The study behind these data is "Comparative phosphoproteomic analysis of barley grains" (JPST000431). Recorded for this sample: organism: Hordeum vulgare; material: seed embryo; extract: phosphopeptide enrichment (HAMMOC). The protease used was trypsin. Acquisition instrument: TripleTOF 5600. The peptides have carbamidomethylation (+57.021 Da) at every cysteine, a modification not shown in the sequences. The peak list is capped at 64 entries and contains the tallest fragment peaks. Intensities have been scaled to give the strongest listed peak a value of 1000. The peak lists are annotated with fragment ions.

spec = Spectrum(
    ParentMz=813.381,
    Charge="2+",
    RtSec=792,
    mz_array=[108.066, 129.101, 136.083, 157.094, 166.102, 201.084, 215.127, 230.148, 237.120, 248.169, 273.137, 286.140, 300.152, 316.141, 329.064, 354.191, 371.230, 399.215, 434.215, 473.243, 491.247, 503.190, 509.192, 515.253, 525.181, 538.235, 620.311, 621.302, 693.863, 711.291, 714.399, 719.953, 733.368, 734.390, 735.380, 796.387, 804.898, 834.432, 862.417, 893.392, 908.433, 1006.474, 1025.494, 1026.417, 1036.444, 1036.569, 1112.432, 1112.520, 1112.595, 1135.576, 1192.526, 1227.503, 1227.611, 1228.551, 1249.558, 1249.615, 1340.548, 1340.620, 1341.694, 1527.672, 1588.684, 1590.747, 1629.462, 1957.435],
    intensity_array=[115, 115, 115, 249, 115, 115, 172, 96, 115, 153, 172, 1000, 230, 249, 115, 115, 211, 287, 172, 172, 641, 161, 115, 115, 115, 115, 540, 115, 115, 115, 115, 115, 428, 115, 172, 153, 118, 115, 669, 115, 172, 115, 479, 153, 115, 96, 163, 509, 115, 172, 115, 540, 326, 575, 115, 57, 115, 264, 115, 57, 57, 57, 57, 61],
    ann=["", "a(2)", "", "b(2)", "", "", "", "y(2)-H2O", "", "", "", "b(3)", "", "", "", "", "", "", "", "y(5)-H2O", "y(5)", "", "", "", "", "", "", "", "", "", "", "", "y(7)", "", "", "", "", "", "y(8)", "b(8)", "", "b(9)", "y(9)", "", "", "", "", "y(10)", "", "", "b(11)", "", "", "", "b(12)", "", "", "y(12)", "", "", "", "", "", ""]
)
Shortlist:
1. VGELDSYEIEGGETK (99%)
Explained intensity: 39%
Observed mass: 1624.747 Da